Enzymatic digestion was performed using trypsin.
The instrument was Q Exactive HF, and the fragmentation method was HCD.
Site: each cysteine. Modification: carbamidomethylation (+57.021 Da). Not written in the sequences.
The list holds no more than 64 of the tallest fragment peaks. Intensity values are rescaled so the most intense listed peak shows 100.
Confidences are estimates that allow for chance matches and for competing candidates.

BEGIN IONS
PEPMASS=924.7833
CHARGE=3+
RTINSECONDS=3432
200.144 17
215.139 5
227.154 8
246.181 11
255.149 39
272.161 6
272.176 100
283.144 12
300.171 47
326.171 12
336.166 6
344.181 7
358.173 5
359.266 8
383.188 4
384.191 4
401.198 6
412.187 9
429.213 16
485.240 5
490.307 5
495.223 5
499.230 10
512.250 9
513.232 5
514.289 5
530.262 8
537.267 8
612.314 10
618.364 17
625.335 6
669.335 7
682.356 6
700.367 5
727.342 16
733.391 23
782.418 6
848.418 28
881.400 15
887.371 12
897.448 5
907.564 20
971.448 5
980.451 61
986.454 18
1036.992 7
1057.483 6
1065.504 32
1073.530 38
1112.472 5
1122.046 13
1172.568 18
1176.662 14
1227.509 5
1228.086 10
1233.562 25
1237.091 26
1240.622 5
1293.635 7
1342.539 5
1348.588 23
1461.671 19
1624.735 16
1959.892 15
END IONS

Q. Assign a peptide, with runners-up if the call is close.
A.
  WLETLGIPTHYIDCPQN(+0.98)DQMLVK: very strong, 98%

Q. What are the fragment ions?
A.
ion	m/z
internal TL	215.139
y2	246.181
internal TLG	272.161
a2	272.176
b2	300.171
internal LET-H2O	326.171
internal PTH	336.166
internal LET	344.181
y3	359.266
b3	429.213
y4	490.307
internal PTHY	499.230
b4-H2O	512.250
b4	530.262
y9 2+	537.267
internal PTHYI	612.314
y5	618.364
b5-H2O	625.335
b6-H2O	682.356
b6	700.367
internal PTHYID	727.342
y6	733.391
y7	848.418
y14 2+	881.400
y16-H2O 2+	971.448
y16 2+	980.451
y17 2+	1036.992
y18 2+	1065.504
y9	1073.530
y19 2+	1122.046
y20 2+	1172.568
y21-H2O 2+	1228.086
y10	1233.562
y21 2+	1237.091
y22 2+	1293.635
y11	1348.588
y12	1461.671
y13	1624.735
y16	1959.892

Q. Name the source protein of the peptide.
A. Phosphoribosylaminoimidazole-succinocarboxamide synthase (purC, P73471), residues 73 to 95.

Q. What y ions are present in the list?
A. y2, y3, y4, y5, y6, y7, y9, y10, y11, y12, y13, y14, y16, y17, y18, y19, y20, y21 and y22.

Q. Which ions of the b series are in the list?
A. b2, b3, b4 and b6.